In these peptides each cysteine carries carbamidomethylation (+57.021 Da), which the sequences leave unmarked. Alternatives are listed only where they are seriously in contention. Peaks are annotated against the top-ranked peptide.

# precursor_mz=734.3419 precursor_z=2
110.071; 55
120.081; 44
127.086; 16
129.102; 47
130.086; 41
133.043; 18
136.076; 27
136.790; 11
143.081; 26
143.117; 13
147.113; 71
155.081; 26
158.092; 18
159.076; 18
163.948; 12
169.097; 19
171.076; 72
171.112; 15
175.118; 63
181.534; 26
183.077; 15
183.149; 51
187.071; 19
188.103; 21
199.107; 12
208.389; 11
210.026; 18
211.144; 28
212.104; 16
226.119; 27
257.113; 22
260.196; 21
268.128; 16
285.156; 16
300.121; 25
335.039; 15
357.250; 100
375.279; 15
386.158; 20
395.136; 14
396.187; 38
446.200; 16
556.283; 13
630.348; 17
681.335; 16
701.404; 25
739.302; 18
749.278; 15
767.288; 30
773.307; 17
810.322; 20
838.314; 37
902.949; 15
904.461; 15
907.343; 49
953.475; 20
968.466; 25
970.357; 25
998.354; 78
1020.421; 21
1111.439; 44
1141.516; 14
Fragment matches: y1 +K (147.113), y2 +I (260.196), y3 +P (357.250), y6 +ACI (701.404), y8 +DH (953.475), b2 +[Formyl]-DL (257.113), b3 +E (386.158), b6 +EDH (767.288), b7 +A (838.314), b8 +C (998.354), b9 +I (1111.439), y1-H2O (129.102), y1-NH3 (130.086), b6-H2O (749.278), a7 (810.322), a8 (970.357), imm. H (110.071), imm. C(cam) (133.043)
Plausible peptides:
1. [Formyl]-DLEEDHACIPIK (prob. 0.85)
2. something unlisted (prob. 0.15)
Modifications: formylation on the N-terminus
Bonds covered: 9 of 11
Source protein: Elongation factor 2 (Eef2, P58252)
Neutral mass: 1466.669 Da

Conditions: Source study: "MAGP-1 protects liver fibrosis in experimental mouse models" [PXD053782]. Organism(s): Mus musculus. Recorded for this sample: material: liver extracellular matrix scaffold; genotype: wild type (Mfap2+/+ littermate); treatment: carbon tetrachloride (CCl4) injection; time: 8 weeks of CCl4; extract: decellularized insoluble matrix, in-solution digest. The digesting enzyme was trypsin. Spectra from LTQ Orbitrap Elite, fragmentation method HCD.